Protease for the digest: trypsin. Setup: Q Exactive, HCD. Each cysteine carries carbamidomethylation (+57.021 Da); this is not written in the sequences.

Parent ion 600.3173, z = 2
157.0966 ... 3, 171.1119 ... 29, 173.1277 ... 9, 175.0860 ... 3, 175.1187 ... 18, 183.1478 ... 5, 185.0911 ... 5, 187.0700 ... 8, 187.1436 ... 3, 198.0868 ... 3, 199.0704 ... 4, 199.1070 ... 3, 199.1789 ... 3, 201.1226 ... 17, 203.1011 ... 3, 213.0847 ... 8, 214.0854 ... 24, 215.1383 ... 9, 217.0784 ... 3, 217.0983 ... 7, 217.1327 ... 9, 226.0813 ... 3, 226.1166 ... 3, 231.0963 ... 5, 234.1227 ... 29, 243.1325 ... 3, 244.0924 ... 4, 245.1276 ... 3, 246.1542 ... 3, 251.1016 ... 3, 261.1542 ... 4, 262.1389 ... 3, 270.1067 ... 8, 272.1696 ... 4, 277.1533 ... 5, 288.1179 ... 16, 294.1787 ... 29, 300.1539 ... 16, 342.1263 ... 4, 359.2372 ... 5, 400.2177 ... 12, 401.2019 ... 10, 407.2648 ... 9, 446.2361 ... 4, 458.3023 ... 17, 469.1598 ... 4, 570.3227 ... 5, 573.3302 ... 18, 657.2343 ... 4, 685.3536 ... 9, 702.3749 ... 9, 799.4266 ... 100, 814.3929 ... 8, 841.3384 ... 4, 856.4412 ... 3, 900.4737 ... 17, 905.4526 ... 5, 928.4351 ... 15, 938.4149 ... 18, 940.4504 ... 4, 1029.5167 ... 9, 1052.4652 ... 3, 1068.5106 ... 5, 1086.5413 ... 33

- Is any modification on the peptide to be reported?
  The answer is no.

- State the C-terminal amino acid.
  That is arginine (R).

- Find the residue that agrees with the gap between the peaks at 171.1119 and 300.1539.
  The residue mass of glutamate (E) is 129.0426, which matches the gap of 129.0420.

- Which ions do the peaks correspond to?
  175.12 -> y1 | 246.15 -> y2 | 359.24 -> y3 | 458.30 -> y4 | 573.33 -> y5 | 702.37 -> y6 | 799.43 -> y7 | 400.22 -> y7(2+) | 900.47 -> y8 | 1029.52 -> y9 | 1086.54 -> y10 | 171.11 -> b2 | 300.15 -> b3 | 401.20 -> b4 | 685.35 -> y6-NH3 | 187.07 -> internal-GE | 199.11 -> internal-TP | 203.10 -> internal-ET-CO | 213.08 -> internal-ET-H2O | 231.10 -> internal-ET | 270.11 -> internal-GET-H2O | 288.12 -> internal-GET | 342.13 -> internal-PED

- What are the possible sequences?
  #1 IGETPEDVIAR (firm)

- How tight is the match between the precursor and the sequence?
  A theoretical m/z of 600.3170 puts the error at +0.6 ppm.

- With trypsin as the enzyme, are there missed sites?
  None.